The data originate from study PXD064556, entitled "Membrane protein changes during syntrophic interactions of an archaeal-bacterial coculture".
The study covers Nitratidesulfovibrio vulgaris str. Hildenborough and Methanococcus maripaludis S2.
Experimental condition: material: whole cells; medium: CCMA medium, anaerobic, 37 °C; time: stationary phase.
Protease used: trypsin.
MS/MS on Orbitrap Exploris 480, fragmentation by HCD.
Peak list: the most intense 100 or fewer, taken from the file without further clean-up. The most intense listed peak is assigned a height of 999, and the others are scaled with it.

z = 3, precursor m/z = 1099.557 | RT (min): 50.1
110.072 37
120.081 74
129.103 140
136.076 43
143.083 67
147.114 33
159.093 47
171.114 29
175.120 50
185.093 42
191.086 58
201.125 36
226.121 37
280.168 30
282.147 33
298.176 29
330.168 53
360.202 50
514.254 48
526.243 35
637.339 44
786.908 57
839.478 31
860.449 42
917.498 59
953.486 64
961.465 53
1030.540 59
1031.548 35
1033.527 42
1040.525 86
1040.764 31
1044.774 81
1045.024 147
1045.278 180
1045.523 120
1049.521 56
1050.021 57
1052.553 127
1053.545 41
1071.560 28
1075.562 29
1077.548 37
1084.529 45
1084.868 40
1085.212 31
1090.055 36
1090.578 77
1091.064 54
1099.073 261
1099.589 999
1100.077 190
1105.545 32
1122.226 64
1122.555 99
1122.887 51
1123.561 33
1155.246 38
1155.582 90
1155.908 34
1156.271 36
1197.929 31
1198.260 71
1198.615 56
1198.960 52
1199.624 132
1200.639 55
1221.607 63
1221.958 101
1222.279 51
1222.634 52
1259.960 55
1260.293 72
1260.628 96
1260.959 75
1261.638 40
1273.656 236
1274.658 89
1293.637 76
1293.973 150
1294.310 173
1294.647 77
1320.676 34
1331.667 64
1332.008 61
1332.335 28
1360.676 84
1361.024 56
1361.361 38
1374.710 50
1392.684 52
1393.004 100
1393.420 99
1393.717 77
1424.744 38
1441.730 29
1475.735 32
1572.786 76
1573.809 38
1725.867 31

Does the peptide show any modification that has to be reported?
None to report.

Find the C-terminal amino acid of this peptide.
R, arginine.

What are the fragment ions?
175.120	y1
860.449	y8
917.498	y9
1075.562	y11
1273.656	y13
637.339	y13 2+
1374.710	y14
1475.735	y15
1572.786	y16
786.908	y16 2+
1049.521	y21 2+
226.121	b4 2+
953.486	b9
1052.553	b10
1199.624	b11
1424.744	b14
1040.525	y21-H2O 2+
526.243	internal PGAWN
110.072	Imm-H
120.081	Imm-F
159.093	Imm-W
1050.021	y21 2+ 13C
1274.658	y13 13C

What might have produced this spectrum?
VDVHNFGLAVFPGAWNPTTPTSAGMALADALR 0.99

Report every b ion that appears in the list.
b4, b9, b10, b11 and b14.